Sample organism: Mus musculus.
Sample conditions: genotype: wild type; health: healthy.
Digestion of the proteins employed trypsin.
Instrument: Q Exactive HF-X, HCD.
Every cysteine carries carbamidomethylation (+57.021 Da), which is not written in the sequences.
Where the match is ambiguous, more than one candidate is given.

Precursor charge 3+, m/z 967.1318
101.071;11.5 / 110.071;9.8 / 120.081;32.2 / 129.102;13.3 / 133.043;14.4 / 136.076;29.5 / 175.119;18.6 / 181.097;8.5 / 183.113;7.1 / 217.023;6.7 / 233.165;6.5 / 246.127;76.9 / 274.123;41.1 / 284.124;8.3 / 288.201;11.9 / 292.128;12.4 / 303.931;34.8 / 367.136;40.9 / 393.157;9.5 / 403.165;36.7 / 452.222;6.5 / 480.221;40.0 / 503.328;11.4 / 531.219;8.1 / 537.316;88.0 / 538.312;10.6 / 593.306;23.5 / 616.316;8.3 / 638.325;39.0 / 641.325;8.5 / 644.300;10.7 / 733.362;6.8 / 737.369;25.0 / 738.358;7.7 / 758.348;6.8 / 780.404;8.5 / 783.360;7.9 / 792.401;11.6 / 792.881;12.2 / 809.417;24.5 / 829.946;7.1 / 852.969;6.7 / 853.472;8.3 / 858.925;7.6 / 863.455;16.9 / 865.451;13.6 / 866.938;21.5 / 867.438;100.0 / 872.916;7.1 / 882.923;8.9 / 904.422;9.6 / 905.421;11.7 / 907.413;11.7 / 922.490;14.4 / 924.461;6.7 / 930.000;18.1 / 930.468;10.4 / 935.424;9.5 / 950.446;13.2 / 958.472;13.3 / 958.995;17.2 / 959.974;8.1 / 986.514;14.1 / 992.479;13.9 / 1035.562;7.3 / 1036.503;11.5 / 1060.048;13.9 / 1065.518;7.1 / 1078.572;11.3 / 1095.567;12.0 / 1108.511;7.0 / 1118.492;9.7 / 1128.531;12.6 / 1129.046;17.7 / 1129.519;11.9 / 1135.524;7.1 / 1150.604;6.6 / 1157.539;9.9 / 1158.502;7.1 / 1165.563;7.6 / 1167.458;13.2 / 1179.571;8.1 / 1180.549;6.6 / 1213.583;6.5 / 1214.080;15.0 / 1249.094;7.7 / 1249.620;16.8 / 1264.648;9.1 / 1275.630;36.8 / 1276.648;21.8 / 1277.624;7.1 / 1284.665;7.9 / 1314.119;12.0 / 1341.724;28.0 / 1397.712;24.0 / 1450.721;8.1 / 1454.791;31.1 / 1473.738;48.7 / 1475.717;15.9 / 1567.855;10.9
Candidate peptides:
  CLEAGINFMVYQPTPWEASSDSIKR [99%]
Modifications: only the fixed ones | Molecular formula: C128H195N33O40S2 | Precursor error: +1.9 ppm | Protein's organism: Mus musculus | Neutral mass: 2898.374 Da | Residues whose order the peaks leave open: C1-L2, M9-V10, Y11-Q12, P13-T14, P15-E17, A18-D21, S22-K24
Annotation: imm Q = 101.071 | imm F = 120.081 | a1 = 133.043 | imm Y = 136.076 | y1 = 175.119 | a2 = 246.127 | b2 = 274.123 | internal NFM = 393.157 | b3 = 403.165 | y4 = 503.328 | b5 = 531.219 | y11++ = 638.325 | b6 = 644.300 | y13++ = 737.369 | b7 = 758.348 | y14-H2O++ = 792.401 | y14-NH3++ = 792.881 | y8 = 863.455 | y15++ = 882.923 | b8 = 905.421 | b10-NH3 = 1118.492 | y19++ = 1128.531 | b10 = 1135.524 | y21++ = 1213.583 | y21++ M+1 = 1214.080 | y22++ = 1249.094 | y11 = 1275.630 | y13 = 1473.738
Probable second peptide in the scan: DNHLLGTFDLTGIPPAPR, 2+, precursor 967.51. Ions: b3 = 367.136 | b4 = 480.221 | y5 = 537.316 | b5 = 593.306 | y14 = 1454.791